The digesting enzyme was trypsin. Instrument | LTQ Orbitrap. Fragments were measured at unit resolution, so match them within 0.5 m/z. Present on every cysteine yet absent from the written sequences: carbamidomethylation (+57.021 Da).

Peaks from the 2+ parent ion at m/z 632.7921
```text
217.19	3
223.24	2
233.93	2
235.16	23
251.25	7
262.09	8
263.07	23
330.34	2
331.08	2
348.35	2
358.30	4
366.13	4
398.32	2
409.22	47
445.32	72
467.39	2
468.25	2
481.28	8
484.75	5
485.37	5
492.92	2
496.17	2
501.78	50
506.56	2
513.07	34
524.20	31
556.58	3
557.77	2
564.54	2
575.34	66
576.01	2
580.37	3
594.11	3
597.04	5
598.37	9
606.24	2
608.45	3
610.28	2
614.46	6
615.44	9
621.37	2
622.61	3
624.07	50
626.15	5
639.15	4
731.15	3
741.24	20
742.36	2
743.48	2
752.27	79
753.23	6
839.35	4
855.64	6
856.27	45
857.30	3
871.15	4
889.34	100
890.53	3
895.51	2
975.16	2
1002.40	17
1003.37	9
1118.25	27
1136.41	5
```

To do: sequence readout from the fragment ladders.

The neutral mass calculated from the precursor m/z 632.7921 and charge 2+ is 1263.570 Da.

y-ion ladder, read starting at the C-terminus, from H2O plus a proton (19.018):
y2 262.09: +243.07 = a gap, perhaps D + K/Q, or E + N, or G + W, or R + S
y3 409.22: +147.13 = F
y4 524.20: +114.98 = D
y5 639.15: +114.95 = D
y6 752.27: +113.12 = L/I
y7 889.34: +137.07 = H
y8 1002.40: +113.06 = L/I
Mass difference, last y ion to MH+: 262.18 = a gap, perhaps D + F, or D + M(+15.99), or M + M, or V + Y

We read the b series from the N-terminus, starting from a proton (1.007):
b2 263.07: +262.06 = a gap, perhaps D + F, or D + M(+15.99), or M + M, or V + Y
b4 513.07: +250.00 = a gap, perhaps H + L/I, or S + Y
b5 626.15: +113.08 = L/I
b6 741.24: +115.09 = D
b7 856.27: +115.03 = D
b9 1118.25: +261.98 = a gap, perhaps D + F, or D + M(+15.99), or M + M, or V + Y
MH+ less water exceeds the last b ion by 128.32, corresponding to K/Q

The complement of y 262.09 lies 114.76 from b 1118.25: D

These singly charged ions give only part of the sequence: <gap 262.06>LHLDDFD(K/Q). Mass does not tell L from I, so L stands for either.

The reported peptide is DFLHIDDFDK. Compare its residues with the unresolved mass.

Gap 262.06 -> DF (262.095)
Calculated mass 1263.577 Da; observed 1263.570 Da.

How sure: high
Labelled peaks:
y7+: 889.34
y6+: 752.27
y7++: 445.32
y9++: 575.34
precursor-H2O++: 624.07
y8++: 501.78
y3+: 409.22
b7+: 856.27
b4+: 513.07
y4+: 524.20
b9+: 1118.25
b2+: 263.07
a2+: 235.16
b6+: 741.24
y8+: 1002.40
y2+: 262.09
y6+ 13C: 753.23
b5+: 626.15
y5+: 639.15
y7+ 13C: 890.53
b7+ 13C: 857.30
b4-NH3+: 496.17
b6+ 13C: 742.36